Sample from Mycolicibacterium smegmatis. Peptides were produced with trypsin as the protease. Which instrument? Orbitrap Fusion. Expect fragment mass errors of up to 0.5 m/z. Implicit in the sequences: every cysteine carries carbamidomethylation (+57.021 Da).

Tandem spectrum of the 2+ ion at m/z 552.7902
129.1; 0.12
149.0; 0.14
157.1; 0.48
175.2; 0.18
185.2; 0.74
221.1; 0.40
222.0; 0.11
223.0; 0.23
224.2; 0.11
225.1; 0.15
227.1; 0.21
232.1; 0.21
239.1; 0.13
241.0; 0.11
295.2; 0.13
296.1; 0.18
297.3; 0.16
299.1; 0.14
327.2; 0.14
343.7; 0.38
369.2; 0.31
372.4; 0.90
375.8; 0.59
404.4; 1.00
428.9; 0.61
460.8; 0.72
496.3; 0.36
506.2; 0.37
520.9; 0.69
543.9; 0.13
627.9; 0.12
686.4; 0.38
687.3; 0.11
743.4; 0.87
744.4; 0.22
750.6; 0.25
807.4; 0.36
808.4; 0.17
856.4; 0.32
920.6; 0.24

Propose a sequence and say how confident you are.
LALGPM(ox)HHGR
Estimated confidence: very strong, 99%

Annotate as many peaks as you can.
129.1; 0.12 ?
149.0; 0.14 ?
157.1; 0.48 a2
175.2; 0.18 y1
185.2; 0.74 b2
221.1; 0.40 ?
222.0; 0.11 ?
223.0; 0.23 ?
224.2; 0.11 ?
225.1; 0.15 ?
227.1; 0.21 ?
232.1; 0.21 y2
239.1; 0.13 ?
241.0; 0.11 ?
295.2; 0.13 ?
296.1; 0.18 ?
297.3; 0.16 ?
299.1; 0.14 ?
327.2; 0.14 y5 2+ or a4
343.7; 0.38 ?
369.2; 0.31 y3
372.4; 0.90 ?
375.8; 0.59 y6 2+
404.4; 1.00 y7 2+
428.9; 0.61 ?
460.8; 0.72 y8 2+
496.3; 0.36 y9 2+
506.2; 0.37 y4
520.9; 0.69 ?
543.9; 0.13 precursor-H2O 2+
627.9; 0.12 ?
686.4; 0.38 ?
687.3; 0.11 ?
743.4; 0.87 ?
744.4; 0.22 ?
750.6; 0.25 ?
807.4; 0.36 y7
808.4; 0.17 y7 isotope
856.4; 0.32 ?
920.6; 0.24 y8

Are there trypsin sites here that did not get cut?
None present.

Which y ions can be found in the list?
y1, y2, y3, y4, y6, y7, y8 and y9.

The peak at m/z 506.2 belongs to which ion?
The peak at m/z 506.2 belongs to y4, i.e. the last 4 residues (HHGR), charge 1+.

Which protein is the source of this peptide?
Exopolyphosphatase 2 (MSMEG_5413, A0R3B6), residues 264 to 273.